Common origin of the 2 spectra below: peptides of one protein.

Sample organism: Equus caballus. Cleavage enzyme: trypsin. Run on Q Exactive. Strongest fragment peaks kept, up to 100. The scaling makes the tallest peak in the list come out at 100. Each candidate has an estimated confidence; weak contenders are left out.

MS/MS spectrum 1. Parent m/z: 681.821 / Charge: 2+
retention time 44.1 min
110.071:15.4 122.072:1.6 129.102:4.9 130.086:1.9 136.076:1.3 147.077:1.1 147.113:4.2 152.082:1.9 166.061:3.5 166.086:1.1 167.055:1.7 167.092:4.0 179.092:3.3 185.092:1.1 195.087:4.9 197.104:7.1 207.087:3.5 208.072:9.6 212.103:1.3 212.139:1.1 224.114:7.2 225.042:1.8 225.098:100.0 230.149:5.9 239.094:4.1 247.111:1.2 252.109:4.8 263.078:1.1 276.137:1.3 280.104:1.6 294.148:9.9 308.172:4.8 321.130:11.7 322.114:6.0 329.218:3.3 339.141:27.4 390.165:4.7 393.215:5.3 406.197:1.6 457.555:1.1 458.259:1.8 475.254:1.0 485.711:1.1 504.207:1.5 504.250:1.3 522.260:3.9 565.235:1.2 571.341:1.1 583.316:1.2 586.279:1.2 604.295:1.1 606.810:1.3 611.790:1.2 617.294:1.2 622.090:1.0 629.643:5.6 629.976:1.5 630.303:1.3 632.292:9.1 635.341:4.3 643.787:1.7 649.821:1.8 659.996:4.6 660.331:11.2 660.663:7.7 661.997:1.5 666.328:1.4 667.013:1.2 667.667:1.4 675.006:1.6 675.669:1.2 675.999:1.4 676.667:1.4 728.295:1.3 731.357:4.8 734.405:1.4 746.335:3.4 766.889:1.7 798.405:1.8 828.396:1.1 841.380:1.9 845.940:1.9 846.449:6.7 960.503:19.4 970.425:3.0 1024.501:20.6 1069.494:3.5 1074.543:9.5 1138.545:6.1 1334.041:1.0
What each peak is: 147.11 -> y(1) +K; 294.15 -> y(2) +M(ox); 393.22 -> y(3) +V; 522.26 -> y(4) +E; 635.34 -> y(5) +L; 798.41 -> y(6) +Y; 1024.50 -> y(8) +PE; 1138.55 -> y(9) +N; 225.10 -> b(2) +SH; 339.14 -> b(3) +N; 565.24 -> b(5) +PE; 728.30 -> b(6) +Y; 841.38 -> b(7) +L; 970.43 -> b(8) +E; 485.71 -> b(8)^2; 1069.49 -> b(9) +V; 129.10 -> y(1)-18; 130.09 -> y(1)-17; 230.15 -> y(2)-64; 276.14 -> y(2)-18; 329.22 -> y(3)-64; 458.26 -> y(4)-64; 504.25 -> y(4)-18; 571.34 -> y(5)-64; 734.41 -> y(6)-64; 960.50 -> y(8)-64; 1074.54 -> y(9)-64; 207.09 -> b(2)-18; 321.13 -> b(3)-18; 322.11 -> b(3)-17; 197.10 -> a(2); 649.82 -> parent-64^2; 212.10 -> int NP; 224.11 -> int HN-28; 247.11 -> int VM(ox); 252.11 -> int HN; 390.17 -> int PEY; 406.20 -> int EYL; 504.21 -> int NPEY; 632.29 -> int PEYLE; 731.36 -> int PEYLEV; 110.07 -> H immonium; 136.08 -> Y immonium
Putative peptide: SHNPEYLEVM(ox)K
Match probability: 99%

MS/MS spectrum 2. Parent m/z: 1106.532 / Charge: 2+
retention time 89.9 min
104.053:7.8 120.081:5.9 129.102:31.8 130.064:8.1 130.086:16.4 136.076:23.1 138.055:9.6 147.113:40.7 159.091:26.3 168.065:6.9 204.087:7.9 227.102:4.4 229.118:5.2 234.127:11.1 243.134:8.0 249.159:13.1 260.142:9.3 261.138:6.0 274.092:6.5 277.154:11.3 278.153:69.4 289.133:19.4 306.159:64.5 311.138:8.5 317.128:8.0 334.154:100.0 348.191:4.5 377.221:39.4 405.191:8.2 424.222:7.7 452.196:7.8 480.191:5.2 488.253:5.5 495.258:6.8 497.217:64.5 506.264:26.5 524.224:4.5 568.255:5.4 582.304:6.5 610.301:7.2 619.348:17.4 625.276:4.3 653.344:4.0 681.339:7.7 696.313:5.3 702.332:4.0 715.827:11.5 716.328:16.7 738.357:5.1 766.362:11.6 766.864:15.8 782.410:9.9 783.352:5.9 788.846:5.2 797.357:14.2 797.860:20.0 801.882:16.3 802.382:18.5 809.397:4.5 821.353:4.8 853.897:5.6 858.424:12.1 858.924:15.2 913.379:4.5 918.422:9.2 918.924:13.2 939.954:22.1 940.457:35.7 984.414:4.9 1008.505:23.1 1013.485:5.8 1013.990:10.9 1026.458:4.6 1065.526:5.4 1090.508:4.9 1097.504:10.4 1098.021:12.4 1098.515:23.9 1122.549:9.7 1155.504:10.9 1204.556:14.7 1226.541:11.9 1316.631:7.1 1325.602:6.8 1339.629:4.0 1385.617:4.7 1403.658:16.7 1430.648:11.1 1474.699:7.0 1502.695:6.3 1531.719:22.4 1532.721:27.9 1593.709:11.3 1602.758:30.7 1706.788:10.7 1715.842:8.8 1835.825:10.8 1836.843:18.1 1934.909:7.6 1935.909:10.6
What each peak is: 147.11 -> y(1) +K; 278.15 -> y(2) +M; 377.22 -> y(3) +V; 506.26 -> y(4) +E; 619.35 -> y(5) +L; 782.41 -> y(6) +Y; 1008.51 -> y(8) +PE; 1122.55 -> y(9) +N; 1316.63 -> y(10) +H(cam); 1403.66 -> y(11) +S; 702.33 -> y(11)^2; 1474.70 -> y(12) +A; 1531.72 -> y(13) +G; 766.36 -> y(13)^2; 1602.76 -> y(14) +A; 801.88 -> y(14)^2; 1715.84 -> y(15) +I; 858.42 -> y(15)^2; 939.95 -> y(16)^2 +Y; 1013.49 -> y(17)^2 +F; 334.15 -> b(2) +WF; 497.22 -> b(3) +Y; 610.30 -> b(4) +I; 681.34 -> b(5) +A; 738.36 -> b(6) +G; 809.40 -> b(7) +A; 1090.51 -> b(9) +SH(cam); 1204.56 -> b(10) +N; 1430.65 -> b(12) +PE; 715.83 -> b(12)^2; 1593.71 -> b(13) +Y; 797.36 -> b(13)^2; 1706.79 -> b(14) +L; 853.90 -> b(14)^2; 1835.83 -> b(15) +E; 918.42 -> b(15)^2; 1934.91 -> b(16) +V; 129.10 -> y(1)-18; 130.09 -> y(1)-17; 260.14 -> y(2)-18; 488.25 -> y(4)-18; 788.85 -> b(13)-17^2; 306.16 -> a(2); 582.30 -> a(4); 653.34 -> a(5); 1098.02 -> parent-17^2; 227.10 -> int PE; 229.12 -> int EV; 243.13 -> int LE; 249.16 -> int YI-28; 277.15 -> int YI; 311.14 -> int FY; 348.19 -> int YIA; 424.22 -> int FYI; 495.26 -> int FYIA; 104.05 -> M immonium; 120.08 -> F immonium; 136.08 -> Y immonium; 159.09 -> W immonium; 716.33 -> b(12)^2 iso1; 766.86 -> y(13)^2 iso1; 797.86 -> b(13)^2 iso1; 802.38 -> y(14)^2 iso1; 858.92 -> y(15)^2 iso1; 918.92 -> b(15)^2 iso1; 940.46 -> y(16)^2 iso1; 1013.99 -> y(17)^2 iso1; 1098.52 -> parent-17^2 iso1; 1532.72 -> y(13) iso1; 1836.84 -> b(15) iso1; 1935.91 -> b(16) iso1
Putative peptide: WFYIAGASH(cam)NPEYLEVMK
Match probability: 90%

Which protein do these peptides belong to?
Lipocalin/cytosolic fatty-acid binding domain-containing protein (LOC100050100, A0A9L0RPN5).

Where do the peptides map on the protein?
WFYIAGASHNPEYLEVMK (43-60), SHNPEYLEVMK (50-60).

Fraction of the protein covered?
Residue count: 18 covered of 201 total (9%).